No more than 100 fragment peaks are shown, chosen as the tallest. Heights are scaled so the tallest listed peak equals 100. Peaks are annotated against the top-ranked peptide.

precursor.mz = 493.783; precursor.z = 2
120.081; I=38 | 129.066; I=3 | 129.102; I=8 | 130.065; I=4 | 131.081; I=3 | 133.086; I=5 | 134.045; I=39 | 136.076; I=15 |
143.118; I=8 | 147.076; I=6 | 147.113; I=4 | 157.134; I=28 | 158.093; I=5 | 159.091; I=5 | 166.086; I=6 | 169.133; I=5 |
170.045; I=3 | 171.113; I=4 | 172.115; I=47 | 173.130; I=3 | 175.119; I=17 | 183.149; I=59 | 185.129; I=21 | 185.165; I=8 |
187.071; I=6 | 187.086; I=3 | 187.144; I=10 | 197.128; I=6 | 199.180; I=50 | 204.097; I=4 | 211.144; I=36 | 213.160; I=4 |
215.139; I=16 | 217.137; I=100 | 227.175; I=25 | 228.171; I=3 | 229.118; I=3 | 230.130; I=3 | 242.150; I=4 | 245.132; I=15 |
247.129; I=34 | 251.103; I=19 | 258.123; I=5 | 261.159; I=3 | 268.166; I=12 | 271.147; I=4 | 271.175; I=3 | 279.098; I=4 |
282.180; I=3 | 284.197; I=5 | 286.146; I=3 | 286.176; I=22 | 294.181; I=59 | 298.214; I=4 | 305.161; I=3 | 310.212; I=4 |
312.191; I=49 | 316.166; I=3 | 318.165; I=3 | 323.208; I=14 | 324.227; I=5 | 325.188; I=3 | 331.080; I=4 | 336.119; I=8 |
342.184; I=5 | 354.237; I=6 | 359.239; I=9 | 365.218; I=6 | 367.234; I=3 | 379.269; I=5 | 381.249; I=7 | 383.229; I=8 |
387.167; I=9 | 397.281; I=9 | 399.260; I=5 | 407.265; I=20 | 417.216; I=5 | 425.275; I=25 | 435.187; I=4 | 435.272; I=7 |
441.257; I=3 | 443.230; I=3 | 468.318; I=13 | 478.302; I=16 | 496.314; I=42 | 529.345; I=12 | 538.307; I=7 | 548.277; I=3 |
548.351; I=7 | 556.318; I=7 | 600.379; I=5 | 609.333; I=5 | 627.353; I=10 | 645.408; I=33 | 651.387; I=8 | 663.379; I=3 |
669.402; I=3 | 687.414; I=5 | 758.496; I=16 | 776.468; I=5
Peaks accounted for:
134.045: y1
247.129: y2
318.165: y3
245.132: b2
342.184: b3
556.318: b5
669.402: b6
229.118: y2-H2O
538.307: b5-H2O
651.387: b6-H2O
217.137: a2
Shortlist: {"MIPITLALD": "moderate, 75%"}
Neutral mass: 985.551 Da

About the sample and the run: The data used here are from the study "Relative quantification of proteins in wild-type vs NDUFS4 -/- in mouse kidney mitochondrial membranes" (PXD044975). Taxonomy: Mus musculus. Sample conditions: material: kidney mitochondrial membranes; genotype: wild type; health: healthy; time: age 4-5 weeks. Cleaved with trypsin. Instrument and fragmentation method: Q Exactive HF, HCD.